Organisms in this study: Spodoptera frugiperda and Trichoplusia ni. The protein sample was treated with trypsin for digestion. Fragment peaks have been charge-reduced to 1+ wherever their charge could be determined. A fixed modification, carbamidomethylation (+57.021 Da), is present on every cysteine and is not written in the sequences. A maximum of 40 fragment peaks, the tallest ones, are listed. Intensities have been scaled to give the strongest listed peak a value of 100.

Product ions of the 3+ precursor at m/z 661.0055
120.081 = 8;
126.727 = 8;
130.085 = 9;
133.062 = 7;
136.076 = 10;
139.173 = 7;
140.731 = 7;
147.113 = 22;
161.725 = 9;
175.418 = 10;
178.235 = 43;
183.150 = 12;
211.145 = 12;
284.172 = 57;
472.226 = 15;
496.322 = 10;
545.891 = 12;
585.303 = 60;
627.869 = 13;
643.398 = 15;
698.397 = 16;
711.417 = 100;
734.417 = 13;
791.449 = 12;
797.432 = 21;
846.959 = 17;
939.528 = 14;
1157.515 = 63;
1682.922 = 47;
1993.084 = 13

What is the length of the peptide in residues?
18 amino acid residues.

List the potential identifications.
PLNM(ox)ILDDGGDLTNLVHK
Estimated confidence: 0.99

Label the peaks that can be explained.
147.113 is y1, 284.172 is y2, 496.322 is y4, 711.417 is y6, 939.528 is y8, 211.145 is b2, 472.226 is b4, 585.303 is b5, 698.397 is b6, 1157.515 is b11, 130.085 is y1-NH3, 183.150 is a2

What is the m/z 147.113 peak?
The peak at m/z 147.113 is assigned to y1, which represents the last residue (K), charge 1+.

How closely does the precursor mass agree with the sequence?
We calculate m/z 661.0068, so the error is -2.0 ppm.

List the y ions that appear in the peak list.
y1, y2, y4, y6 and y8.

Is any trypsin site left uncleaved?
There are none.